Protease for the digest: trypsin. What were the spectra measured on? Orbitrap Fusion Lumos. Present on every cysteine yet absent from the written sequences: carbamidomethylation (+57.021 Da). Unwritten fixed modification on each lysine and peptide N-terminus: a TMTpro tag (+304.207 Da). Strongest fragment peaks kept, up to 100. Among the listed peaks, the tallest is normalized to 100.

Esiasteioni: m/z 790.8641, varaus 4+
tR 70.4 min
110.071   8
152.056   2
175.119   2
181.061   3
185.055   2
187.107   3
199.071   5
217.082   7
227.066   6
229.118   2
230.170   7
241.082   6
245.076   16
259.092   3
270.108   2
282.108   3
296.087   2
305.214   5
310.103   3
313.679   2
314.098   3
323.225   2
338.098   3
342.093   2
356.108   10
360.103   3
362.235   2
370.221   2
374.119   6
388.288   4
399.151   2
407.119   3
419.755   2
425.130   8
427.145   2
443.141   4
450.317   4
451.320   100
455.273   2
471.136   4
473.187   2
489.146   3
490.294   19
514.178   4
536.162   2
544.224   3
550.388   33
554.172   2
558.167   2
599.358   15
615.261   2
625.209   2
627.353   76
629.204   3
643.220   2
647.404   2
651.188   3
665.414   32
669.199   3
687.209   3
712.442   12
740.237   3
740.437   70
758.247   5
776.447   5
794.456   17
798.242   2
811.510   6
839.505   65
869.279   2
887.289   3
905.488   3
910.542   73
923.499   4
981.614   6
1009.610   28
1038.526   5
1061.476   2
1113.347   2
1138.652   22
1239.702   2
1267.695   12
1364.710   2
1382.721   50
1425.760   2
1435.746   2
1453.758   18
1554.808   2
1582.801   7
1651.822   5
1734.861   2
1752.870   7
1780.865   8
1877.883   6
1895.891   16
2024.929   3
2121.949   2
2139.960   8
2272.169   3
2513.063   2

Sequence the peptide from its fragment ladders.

The precursor ion at m/z 790.8641 carries charge 4+, so its neutral mass is 3159.427 Da.

y series, reading in from the C-terminus, initial value water plus a proton (19.018):
y1 451.320: +432.302 = K(+304.21)
y2 550.388: +99.068 = V
y3 665.414: +115.026 = D
y4 794.456: +129.042 = E
y5 923.499: +129.043 = E
y6 1038.526: +115.027 = D
Gap between the last y ion and the whole peptide (MH+): 2121.91 = unidentified residues

b series read N-terminus first; origin at a proton (1.007):
b1 362.235: +361.228 = G with the terminal +304.21
b2 490.294: +128.059 = Q
b3 627.353: +137.059 = H
b4 740.437: +113.084 = L/I
b5 839.505: +99.068 = V
b6 910.542: +71.037 = A
b7 1009.610: +99.068 = V
b8 1138.652: +129.042 = E
b9 1267.695: +129.043 = E
b10 1382.721: +115.026 = D
b11 1453.758: +71.037 = A
b12 1582.801: +129.043 = E

Given the precursor mass, the b ion at 1582.801 and the y ion at 1038.526 break bonds that are 540.11 apart: unidentified residues

Result: GQHLVAVEEDAE{540.11}DEEDVK, incomplete where a mass is shown. Any L could be I.

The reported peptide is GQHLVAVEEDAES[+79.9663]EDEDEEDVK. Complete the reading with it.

- S[+79.9663]EDE: calculated 540.110, observed 540.11
Its calculated mass is 3159.427 Da, and the precursor gives 3159.427.

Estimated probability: 99%
Assigned peaks: imm. H 110.071 | internal-ED-CO 217.082 | internal-ED-H2O 227.066 | internal-VE 229.118 | internal-EE-H2O 241.082 | internal-ED 245.076 | internal-EE 259.092 | cleaved tag 305.214 | internal-DED-H2O 342.093 | internal-EED-H2O 356.108 | internal-DED 360.103 | b1 362.235 | internal-EED 374.119 | y1 451.320 | internal-VEED 473.187 | internal-EDED 489.146 | b2 490.294 | y2 550.388 | a3 599.358 | b3 627.353 | y3-H2O 647.404 | y3 665.414 | a4 712.442 | b4 740.437 | y4-H2O 776.447 | y4 794.456 | a5 811.510 | b5 839.505 | y5-H2O 905.488 | b6 910.542 | y5 923.499 | a7 981.614 | b7 1009.610 | y6 1038.526 | b8 1138.652 | a9 1239.702 | b9 1267.695 | b10-H2O 1364.710 | b10 1382.721 | a11 1425.760 | b11-H2O 1435.746 | b11 1453.758 | a12 1554.808 | b12 1582.801 | b13-H3PO4 1651.822 | b14-H3PO4 1780.865 | b15-H3PO4 1895.891 | b16-H3PO4 2024.929 | b17-H3PO4 2139.960 | b20-H3PO4 2513.063